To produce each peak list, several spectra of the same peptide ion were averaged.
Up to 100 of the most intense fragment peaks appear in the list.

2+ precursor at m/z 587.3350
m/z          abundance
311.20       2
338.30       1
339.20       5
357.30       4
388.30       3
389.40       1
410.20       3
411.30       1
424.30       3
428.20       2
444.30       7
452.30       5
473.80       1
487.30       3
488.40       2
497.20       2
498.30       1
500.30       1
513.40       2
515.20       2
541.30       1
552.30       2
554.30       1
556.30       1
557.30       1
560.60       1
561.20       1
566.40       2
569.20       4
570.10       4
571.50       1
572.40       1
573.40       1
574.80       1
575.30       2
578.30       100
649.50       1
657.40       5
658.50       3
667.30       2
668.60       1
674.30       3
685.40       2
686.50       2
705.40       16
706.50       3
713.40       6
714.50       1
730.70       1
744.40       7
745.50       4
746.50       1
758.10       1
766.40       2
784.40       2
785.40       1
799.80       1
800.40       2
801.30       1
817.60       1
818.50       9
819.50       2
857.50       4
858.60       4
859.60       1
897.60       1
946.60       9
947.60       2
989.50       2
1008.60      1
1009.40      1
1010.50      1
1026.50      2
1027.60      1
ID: QVGAINFSPLK
Estimated probability: 0.99
Mods: none; Monoisotopic mass: 1172.6554 Da; Protein: Putative coatomer subunit alpha (SPBPJ4664.04, Q96WV5); Residues the ladder does not order: Q1-V2, G3-A4, N6-F7, P9-K11
Fragment ions: 339.20: b4-17, 357.30: y3, 444.30: y4, 452.30: b5-17, 566.40: b6-17, 578.30: p-18^2, 705.40: y6, 706.50: y6 13C, 713.40: b7-17, 714.50: b7-17 13C, 818.50: y7, 819.50: y7 13C, 946.60: y9, 947.60: y9 13C

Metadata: Sample from Schizosaccharomyces pombe. The method of fragmentation was CID. MS2 resolution: low (0.5 m/z tolerance).